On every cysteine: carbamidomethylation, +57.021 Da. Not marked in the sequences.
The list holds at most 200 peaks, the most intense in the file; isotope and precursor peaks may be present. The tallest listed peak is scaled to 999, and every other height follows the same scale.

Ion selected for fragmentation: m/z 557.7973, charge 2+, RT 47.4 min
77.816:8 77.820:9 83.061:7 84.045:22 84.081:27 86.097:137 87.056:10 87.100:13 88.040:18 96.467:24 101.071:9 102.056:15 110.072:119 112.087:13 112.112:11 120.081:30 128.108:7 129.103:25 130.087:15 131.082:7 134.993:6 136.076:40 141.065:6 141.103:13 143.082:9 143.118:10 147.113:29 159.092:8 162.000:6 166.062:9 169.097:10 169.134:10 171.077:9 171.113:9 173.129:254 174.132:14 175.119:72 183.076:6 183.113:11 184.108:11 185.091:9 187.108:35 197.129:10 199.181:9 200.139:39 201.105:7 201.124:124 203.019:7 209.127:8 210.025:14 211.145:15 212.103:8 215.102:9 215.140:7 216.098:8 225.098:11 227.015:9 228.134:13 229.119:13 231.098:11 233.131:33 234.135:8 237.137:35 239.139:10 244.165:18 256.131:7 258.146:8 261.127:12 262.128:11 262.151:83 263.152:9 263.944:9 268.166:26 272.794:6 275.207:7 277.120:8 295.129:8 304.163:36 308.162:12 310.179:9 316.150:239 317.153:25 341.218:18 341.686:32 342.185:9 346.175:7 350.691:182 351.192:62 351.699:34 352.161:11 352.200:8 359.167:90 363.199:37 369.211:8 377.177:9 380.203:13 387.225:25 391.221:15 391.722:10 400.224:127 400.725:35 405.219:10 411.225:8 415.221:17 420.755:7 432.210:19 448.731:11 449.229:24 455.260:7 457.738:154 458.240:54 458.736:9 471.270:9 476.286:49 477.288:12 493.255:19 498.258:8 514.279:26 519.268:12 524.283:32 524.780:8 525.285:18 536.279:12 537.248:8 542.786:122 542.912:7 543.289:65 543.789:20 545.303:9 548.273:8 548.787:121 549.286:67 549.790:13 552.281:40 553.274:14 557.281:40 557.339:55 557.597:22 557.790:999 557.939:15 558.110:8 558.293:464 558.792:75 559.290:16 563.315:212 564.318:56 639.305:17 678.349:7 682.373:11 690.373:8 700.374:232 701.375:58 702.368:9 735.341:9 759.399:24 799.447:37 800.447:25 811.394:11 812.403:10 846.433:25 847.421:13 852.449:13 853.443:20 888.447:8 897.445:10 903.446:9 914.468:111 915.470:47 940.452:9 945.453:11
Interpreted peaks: 175.12 = y1 +R, 262.15 = y2 +S, 363.20 = y3 +T, 476.29 = y4 +I, 563.32 = y5 +S, 700.37 = y6 +H, 350.69 = y6++, 799.45 = y7 +V, 400.22 = y7++, 914.47 = y8 +D, 457.74 = y8++, 514.28 = y9++ +L, 201.12 = b2 +SL, 316.15 = b3 +D, 415.22 = b4 +V, 552.28 = b5 +H, 639.31 = b6 +S, 853.44 = b8 +IT, 346.18 = y3-NH3, 545.30 = y5-H2O, 341.69 = y6-H2O++, 391.22 = y7-H2O++, 897.45 = y8-NH3, 448.73 = y8-H2O++, 449.23 = y8-NH3++, 183.11 = b2-H2O, 173.13 = a2, 387.23 = a4, 524.28 = a5, 548.79 = precursor-H2O++, 187.11 = int. DV-CO, 197.13 = int. IT-H2O, 215.10 = int. DV, 215.14 = int. IT, 225.10 = int. HS, 229.12 = int. LD, 237.14 = int. VH, 352.16 = int. DVH, 86.10 = imm. L/I, 88.04 = imm. D, 110.07 = imm. H, 112.09 = imm. R-NH3, 87.10 = imm. L/I isotope, 174.13 = a2 isotope, 263.15 = y2 isotope, 317.15 = b3 isotope, 342.19 = y6-H2O++ isotope, 351.19 = y6++ isotope, 391.72 = y7-H2O++ isotope, 400.73 = y7++ isotope, 458.24 = y8++ isotope, 477.29 = y4 isotope, 525.29 = a5 isotope, 549.29 = precursor-H2O++ isotope, 549.79 = precursor-H2O++ 2nd isotope, 564.32 = y5 isotope, 701.38 = y6 isotope, 800.45 = y7 isotope, 915.47 = y8 isotope
Call: SLDVHSITSR
Match probability: 0.99
PTMs: none; Monoisotopic mass: 1113.5778 Da; Error: +2.0 ppm; Bonds covered: 9 of 9; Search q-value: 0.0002; From protein: glucuronosyltransferase (WBGene00277480, A0A2A6CTE9); Organism: Pristionchus pacificus; Observed mass: 1113.580 Da; Residues whose order the peaks leave open: none

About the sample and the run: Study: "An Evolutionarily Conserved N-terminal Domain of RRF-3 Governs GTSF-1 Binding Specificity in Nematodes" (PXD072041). Organisms in this study: Caenorhabditis briggsae and Pristionchus pacificus. Sample details: material: whole animals (gravid adults); genotype: wild type; treatment: IgG control (rabbit IgG); time: adult; extract: immunoprecipitation. Peptides were generated by digestion with trypsin. Instrument: Q Exactive Plus; fragmentation: HCD.